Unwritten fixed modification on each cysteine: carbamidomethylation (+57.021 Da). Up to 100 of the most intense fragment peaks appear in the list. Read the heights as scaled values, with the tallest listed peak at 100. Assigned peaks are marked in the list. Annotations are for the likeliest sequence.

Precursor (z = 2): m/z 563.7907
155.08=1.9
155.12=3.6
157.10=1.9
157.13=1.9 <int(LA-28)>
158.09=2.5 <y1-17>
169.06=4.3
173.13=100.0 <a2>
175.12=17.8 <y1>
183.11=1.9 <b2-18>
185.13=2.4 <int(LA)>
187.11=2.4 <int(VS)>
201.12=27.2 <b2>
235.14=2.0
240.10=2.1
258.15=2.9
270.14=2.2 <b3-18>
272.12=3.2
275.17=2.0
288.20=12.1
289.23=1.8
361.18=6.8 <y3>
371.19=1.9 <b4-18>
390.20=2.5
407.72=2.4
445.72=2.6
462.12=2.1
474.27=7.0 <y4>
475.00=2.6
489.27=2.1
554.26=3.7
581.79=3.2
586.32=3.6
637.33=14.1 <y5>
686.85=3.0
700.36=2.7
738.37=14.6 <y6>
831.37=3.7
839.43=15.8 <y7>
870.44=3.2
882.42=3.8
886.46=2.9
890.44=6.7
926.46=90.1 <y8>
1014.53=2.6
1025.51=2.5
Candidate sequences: {"TVSTTYLADR": "99%"}
Mods: none
Chemical formula: C48H79N13O18
Calculated monoisotopic mass: 1125.5666 Da
Precursor error: +0.2 ppm
Matched intensity: 77%
Backbone bonds with an ion: 7 of 9
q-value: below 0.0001
Protein match: Phosphoglucomutase/phosphomannomutase (pmu, O66791)
Protein positions: 321-330
Taxon: Aquifex aeolicus
Measured neutral mass: 1125.567 Da
Residues whose order the peaks leave open: T1-V2, A8-D9

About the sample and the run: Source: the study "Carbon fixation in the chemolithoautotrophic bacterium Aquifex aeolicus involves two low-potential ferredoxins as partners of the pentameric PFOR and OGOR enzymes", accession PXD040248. Species sampled: Aquifex aeolicus. Proteolysis: trypsin. Instrument: Q Exactive, HCD.